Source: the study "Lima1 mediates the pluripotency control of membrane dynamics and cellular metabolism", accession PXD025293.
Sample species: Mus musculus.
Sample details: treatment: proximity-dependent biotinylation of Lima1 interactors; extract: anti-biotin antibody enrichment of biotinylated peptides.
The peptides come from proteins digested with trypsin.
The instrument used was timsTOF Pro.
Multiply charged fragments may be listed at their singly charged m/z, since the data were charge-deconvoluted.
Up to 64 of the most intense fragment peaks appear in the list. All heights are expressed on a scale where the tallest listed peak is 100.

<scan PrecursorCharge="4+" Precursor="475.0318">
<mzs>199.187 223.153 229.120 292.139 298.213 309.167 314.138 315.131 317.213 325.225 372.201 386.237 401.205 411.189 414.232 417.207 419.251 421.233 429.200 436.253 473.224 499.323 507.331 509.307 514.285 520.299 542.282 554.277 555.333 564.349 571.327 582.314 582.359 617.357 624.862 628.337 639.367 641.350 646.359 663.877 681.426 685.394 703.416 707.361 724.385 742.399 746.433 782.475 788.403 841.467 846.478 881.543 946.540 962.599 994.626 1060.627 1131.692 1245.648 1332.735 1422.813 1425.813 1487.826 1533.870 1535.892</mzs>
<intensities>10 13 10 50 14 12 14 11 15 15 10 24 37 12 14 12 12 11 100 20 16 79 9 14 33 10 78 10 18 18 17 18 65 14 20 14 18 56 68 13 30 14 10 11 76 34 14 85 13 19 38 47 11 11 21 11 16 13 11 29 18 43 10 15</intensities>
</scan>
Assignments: y3+ +GIK (317.213), y4+ +S[Dehydrated] (386.237), y5+ +L (499.323), y6+ +M[Oxidation] (646.359), y8+ +TV (846.478), y12+ (1332.735), b3+ +ALL (298.213), y6-CH4SO+ (582.359), y6-H2O+ (628.337), y7-CH4SO+ (681.426), y8-CH4SO+ (782.475), y9-CH4SO+ (881.543), y10-CH4SO+ (994.626), y11-CH4SO+ (1131.692), y14-CH4SO+ (1422.813)
Proposed peptides:
1. ALLLPGHHLVTVM[Oxidation]LS[Dehydrated]GIK (low)